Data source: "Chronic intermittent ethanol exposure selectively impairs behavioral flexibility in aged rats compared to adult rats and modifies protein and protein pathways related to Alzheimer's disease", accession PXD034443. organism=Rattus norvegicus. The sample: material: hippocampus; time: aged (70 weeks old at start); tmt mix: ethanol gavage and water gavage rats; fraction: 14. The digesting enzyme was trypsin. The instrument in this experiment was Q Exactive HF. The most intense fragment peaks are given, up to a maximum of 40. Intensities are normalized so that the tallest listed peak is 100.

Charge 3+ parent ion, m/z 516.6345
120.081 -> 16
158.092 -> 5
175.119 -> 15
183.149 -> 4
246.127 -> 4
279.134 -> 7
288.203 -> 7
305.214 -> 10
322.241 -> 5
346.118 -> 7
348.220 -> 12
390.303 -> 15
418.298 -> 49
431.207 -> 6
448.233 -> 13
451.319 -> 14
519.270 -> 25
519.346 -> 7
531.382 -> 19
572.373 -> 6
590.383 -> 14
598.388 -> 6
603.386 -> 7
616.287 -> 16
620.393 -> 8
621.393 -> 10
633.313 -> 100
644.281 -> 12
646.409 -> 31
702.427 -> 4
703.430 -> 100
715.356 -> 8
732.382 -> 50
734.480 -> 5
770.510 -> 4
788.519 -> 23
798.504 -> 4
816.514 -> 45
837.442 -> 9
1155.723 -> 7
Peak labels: y1 +R at 175.119; y2 +I at 288.203; y3 +C(+57.02) at 448.233; y4 +A at 519.270; y5 +N at 633.313; y6 +V at 732.382; b1 +(+304.21)-L at 418.298; b2 +I at 531.382; b3 +D at 646.409; b4 +G at 703.430; b5 +L at 816.514; y1-NH3 at 158.092; y3-NH3 at 431.207; y5-NH3 at 616.287; y6-NH3 at 715.356; b5-H2O at 798.504; a1 at 390.303; a5 at 788.519; internal-NAC(+57.02) at 346.118; cleaved tag at 305.214
Matches:
- (+304.21)-LIDGLVNAC(+57.02)IR [near certain, 99%]
Molecular formula: C61[13C]7H119N17[15N]2O19S
Calculated mass: 1546.8826 Da
Mass error: -0.6 ppm
Explained intensity: 77%
Cleavages seen: 10 of 10
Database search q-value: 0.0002
Order not fixed by the main ion series: none